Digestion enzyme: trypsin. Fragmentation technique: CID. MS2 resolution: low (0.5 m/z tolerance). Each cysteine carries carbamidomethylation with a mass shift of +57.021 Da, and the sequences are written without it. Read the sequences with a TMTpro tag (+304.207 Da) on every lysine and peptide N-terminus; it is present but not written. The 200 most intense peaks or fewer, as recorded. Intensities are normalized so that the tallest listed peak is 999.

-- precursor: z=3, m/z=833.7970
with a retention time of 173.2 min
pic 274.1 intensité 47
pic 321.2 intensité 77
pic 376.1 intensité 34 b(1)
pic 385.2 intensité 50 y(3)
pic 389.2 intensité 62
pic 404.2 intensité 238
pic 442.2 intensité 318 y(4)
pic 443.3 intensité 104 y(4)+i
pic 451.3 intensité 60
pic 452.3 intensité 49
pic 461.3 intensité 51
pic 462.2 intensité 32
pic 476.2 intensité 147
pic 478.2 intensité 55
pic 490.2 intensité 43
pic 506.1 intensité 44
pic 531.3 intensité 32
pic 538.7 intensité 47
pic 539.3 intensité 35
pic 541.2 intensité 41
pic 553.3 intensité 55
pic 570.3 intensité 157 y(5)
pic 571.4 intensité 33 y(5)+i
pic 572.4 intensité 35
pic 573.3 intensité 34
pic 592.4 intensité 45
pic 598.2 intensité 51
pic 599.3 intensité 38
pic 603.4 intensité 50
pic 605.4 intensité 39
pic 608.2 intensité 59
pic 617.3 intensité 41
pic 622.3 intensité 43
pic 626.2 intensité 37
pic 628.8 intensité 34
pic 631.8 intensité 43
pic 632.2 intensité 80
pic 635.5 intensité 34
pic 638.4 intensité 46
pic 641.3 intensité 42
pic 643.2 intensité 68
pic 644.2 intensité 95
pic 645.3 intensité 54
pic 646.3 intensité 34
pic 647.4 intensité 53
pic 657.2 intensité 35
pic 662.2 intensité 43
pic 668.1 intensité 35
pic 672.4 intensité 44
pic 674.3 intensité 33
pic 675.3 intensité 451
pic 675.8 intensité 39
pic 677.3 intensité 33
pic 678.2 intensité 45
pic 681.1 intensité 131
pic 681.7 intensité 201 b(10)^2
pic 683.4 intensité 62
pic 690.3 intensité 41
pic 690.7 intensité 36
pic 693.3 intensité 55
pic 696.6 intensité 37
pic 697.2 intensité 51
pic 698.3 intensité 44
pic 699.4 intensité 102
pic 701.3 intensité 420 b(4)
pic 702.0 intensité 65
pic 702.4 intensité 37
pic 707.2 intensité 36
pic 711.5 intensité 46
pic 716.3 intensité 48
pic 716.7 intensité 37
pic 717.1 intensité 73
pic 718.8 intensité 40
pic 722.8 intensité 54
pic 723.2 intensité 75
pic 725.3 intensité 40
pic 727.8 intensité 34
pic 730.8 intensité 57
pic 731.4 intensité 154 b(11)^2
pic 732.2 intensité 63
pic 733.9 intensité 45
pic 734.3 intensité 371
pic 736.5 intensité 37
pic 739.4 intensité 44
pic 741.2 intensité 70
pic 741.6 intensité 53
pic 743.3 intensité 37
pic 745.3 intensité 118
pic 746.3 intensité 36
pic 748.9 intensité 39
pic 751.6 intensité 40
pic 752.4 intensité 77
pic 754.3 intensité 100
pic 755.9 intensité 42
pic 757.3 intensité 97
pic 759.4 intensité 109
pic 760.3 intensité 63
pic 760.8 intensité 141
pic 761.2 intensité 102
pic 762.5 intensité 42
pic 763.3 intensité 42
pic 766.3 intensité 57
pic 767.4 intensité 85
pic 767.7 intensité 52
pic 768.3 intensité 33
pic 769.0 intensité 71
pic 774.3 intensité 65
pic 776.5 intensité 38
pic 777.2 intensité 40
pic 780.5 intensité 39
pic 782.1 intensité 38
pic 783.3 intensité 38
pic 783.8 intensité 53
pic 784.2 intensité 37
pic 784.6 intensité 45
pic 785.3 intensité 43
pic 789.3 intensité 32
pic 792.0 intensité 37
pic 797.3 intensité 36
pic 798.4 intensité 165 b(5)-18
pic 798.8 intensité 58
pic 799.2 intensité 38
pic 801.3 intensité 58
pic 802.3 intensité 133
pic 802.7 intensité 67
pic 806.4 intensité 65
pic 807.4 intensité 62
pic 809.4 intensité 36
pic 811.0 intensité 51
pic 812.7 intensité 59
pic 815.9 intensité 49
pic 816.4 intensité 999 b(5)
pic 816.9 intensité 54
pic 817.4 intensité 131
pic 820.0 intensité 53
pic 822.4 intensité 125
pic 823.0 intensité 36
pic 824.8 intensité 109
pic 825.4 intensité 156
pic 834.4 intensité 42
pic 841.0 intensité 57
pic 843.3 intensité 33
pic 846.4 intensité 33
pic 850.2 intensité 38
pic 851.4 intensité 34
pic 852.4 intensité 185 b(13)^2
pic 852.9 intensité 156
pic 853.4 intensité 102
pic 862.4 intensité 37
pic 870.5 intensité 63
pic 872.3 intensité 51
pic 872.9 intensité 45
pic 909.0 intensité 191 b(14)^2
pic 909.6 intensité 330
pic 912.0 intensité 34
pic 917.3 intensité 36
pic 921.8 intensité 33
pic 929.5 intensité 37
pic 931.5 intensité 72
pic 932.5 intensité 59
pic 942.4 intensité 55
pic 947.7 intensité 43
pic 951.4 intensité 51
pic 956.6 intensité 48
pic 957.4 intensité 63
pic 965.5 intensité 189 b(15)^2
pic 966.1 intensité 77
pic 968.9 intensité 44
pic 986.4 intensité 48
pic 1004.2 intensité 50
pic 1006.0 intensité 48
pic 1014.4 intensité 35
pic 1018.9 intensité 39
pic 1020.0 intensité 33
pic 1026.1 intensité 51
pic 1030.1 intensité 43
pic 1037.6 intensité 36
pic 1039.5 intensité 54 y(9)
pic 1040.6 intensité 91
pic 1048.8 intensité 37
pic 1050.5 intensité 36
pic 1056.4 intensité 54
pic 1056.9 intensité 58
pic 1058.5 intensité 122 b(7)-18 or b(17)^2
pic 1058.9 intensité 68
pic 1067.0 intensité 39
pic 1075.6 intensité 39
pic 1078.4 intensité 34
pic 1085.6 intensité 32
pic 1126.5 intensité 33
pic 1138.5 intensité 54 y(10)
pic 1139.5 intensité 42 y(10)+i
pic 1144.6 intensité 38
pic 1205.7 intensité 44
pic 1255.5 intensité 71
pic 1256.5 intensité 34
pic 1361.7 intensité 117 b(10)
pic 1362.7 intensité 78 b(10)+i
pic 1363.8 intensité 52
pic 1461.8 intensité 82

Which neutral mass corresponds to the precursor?
A neutral mass of 2498.369 Da follows from (m/z − 1.00728) × 3.

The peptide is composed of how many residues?
Its length is 20 residues.

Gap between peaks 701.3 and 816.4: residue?
The peaks are 115.1 apart, matching aspartate (D) with residue mass 115.0.

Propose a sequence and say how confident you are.
AVLIDMEEGVVNEILQGPLR, probability 99%

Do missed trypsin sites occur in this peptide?
Count: 0.

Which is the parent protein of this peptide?
Tubulin epsilon chain (TUBE1, Q9UJT0), residues 71 to 90.

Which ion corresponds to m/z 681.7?
m/z 681.7, ion b(10)^2, the first 10 residues (AVLIDMEEGV), charge 2+.